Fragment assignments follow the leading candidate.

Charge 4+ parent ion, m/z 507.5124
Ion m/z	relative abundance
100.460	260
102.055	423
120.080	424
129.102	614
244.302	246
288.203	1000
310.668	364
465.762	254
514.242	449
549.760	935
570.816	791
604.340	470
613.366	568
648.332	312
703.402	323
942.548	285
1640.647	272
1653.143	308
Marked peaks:
549.760	b10(2+)
129.102	y1-H2O
604.340	y5
514.242	b9(2+)
120.080	imm(F)
102.055	imm(E)
703.402	y6
Best hit: KEAEHVEGFAPEVAWVTK, probability 0.60

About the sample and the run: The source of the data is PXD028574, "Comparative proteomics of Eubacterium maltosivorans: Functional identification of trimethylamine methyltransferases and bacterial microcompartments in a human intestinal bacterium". Taxonomy: Eubacterium maltosivorans. Recorded for this sample: material: cells; medium: basal medium with 2.5 g/L peptone and 2.5 g/L yeast extract; time: late exponential phase. The protease used was trypsin. Spectra from Orbitrap Exploris 480, fragmentation method HCD.